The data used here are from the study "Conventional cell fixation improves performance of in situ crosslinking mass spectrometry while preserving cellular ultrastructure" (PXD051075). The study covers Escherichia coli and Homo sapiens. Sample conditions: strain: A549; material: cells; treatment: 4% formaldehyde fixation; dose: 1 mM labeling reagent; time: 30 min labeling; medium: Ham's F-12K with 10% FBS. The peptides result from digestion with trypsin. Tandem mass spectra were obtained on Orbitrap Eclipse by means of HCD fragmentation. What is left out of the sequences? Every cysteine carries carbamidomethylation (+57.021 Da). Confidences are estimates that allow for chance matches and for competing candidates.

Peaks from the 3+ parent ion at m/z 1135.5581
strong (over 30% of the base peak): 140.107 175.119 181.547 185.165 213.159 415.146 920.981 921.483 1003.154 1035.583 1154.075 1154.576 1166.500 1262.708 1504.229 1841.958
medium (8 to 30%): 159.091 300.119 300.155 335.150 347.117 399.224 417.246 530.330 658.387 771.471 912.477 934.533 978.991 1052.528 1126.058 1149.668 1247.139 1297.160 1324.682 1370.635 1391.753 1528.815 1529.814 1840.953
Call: VLADPSDDTK[Propionyl]GFFDPNTHENLTYLQLLER, 85%
PTMs: propionylation on K10
Error: -1.4 ppm
Cleavages seen: 14 of 28
Protein's organism: Homo sapiens
Observed mass: 3403.652 Da
Fragment ions:
y1	175.119
a2	185.165
b2	213.159
internal-DPS	300.119
internal-LAD	300.155
b4	399.224
internal-DPSD	415.146
y3	417.246
y4	530.330
y5	658.387
y6	771.471
y15^2	920.981
y15^2 isotope	921.483
y7	934.533
y8	1035.583
y19^2	1154.075
y19^2 isotope	1154.576
y10	1262.708
y11	1391.753
y12	1528.815
y12 isotope	1529.814
y15	1840.953
y15 isotope	1841.958